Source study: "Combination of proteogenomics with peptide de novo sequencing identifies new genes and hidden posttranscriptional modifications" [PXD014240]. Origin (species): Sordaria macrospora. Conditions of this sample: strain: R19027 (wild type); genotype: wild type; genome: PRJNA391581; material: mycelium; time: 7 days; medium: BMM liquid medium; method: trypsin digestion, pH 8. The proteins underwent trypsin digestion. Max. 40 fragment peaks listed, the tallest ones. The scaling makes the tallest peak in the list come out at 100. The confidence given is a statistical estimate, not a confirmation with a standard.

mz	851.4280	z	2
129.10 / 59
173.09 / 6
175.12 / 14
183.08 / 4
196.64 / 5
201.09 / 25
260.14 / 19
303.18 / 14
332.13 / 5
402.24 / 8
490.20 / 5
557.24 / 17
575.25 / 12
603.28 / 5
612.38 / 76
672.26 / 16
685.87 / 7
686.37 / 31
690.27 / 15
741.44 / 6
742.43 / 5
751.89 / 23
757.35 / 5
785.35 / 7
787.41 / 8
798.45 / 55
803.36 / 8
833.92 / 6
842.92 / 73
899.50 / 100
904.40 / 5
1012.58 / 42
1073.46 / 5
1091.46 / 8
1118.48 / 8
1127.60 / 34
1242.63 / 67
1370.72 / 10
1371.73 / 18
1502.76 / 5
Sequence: EAMKDDITGEPLVQR
Estimated confidence: 99%
Also possible: none
Modified residues: none
Formula: C71H120N20O26S
Theoretical neutral mass: 1700.8403 Da
Cleavages seen: 11 of 14
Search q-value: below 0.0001
Precursor neutral mass: 1700.841 Da
Matched peaks:
| m/z | ion |
|---|---|
| 173.09 | a2 |
| 175.12 | y1 |
| 183.08 | b2-H2O |
| 201.09 | b2 |
| 260.14 | MK internal |
| 303.18 | y2 |
| 332.13 | b3 |
| 402.24 | y3 |
| 490.20 | MKDD internal |
| 557.24 | b5-H2O |
| 575.25 | b5 |
| 612.38 | y5 |
| 672.26 | b6-H2O |
| 685.87 | y12²⁺ |
| 690.27 | b6 |
| 785.35 | b7-H2O |
| 798.45 | y7 |
| 803.36 | b7 |
| 899.50 | y8 |
| 904.40 | b8 |
| 1012.58 | y9 |
| 1127.60 | y10 |
| 1242.63 | y11 |
| 1370.72 | y12 |